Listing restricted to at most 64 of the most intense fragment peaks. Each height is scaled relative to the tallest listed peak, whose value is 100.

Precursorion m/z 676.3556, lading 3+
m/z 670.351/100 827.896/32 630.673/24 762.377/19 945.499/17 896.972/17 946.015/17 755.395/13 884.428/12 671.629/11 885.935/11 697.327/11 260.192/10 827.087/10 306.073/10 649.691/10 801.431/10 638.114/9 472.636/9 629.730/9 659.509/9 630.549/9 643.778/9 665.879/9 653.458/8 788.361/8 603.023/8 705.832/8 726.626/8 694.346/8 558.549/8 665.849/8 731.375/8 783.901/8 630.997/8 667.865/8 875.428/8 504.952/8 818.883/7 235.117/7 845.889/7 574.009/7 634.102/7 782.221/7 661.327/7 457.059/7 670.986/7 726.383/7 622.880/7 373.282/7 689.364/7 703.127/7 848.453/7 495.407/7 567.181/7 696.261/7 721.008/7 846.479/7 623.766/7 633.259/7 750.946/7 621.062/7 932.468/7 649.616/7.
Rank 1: HPNFNSRTLNNDIMLIK [0.99]
Mass error: +1.5 ppm | Explained intensity: 44% | Backbone bonds with an ion: 8 of 16 | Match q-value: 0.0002 | Order not shown by the fragments: N3-S6, R7-N10, N11-D12, I16-K17
What each peak is:
260.19 → y_2
373.28 → y_3
846.48 → y_7
665.88 → y_11^2
896.97 → y_15^2
945.50 → y_16^2
630.67 → y_16^3
235.12 → b_2
705.83 → b_12^2
762.38 → b_13^2
827.90 → b_14^2
884.43 → b_15^2
697.33 → b_12-17^2
818.88 → b_14-18^2
875.43 → b_15-18^2
932.47 → b_16-17^2
670.35 → p-18^3

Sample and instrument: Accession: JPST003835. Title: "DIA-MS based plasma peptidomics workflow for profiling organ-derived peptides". Sample source (organism): Mus musculus. Experimental condition: material: pancreas; extract: endogenous peptide extract. Take into account that no protease digestion was applied to these peptides. Source instrument: timsTOF HT.